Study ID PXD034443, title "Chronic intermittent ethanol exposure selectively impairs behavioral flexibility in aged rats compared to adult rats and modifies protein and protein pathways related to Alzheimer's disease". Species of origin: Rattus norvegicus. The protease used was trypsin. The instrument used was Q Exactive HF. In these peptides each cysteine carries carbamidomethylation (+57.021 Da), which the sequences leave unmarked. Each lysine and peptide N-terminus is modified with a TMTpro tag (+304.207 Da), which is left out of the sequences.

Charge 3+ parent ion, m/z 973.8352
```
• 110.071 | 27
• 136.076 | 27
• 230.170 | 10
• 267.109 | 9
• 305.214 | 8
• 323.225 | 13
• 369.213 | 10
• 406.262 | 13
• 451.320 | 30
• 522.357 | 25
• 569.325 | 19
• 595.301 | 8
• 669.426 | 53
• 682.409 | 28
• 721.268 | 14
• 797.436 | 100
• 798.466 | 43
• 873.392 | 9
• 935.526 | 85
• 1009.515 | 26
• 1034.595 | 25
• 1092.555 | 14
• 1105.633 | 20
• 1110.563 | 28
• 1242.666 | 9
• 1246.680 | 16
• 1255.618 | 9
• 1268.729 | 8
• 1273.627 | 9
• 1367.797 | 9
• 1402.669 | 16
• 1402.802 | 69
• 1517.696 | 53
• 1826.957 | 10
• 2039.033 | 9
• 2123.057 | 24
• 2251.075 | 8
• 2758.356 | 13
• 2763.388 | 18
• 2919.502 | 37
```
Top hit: TYIDPDTYEDPSLAVHEFAK
Confidence: very strong
Lower-ranked matches: none
Mods: only the fixed ones
Monoisotopic mass: 2918.4835 Da
Intensity explained: 86%
Bonds covered: 16 of 19
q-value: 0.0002
Observed mass: 2918.484 Da
Order taken from the database: P5-D6, P11-L13
Ions assigned: 110.071 immonium H, 136.076 immonium Y, 267.109 HE internal, 305.214 cleaved tag, 369.213 PSLA internal, 406.262 b1, 451.320 y1, 522.357 y2, 569.325 b2, 669.426 y3, 682.409 b3, 721.268 PDTYED internal, 797.436 b4, 798.466 y4, 935.526 y5, 1009.515 b6, 1034.595 y6, 1092.555 b7-H2O, 1105.633 y7, 1110.563 b7, 1255.618 b8-H2O, 1273.627 b8, 1402.669 b9, 1402.802 y10, 1517.696 b10, 2123.057 y16, 2251.075 b17, 2919.502 precursor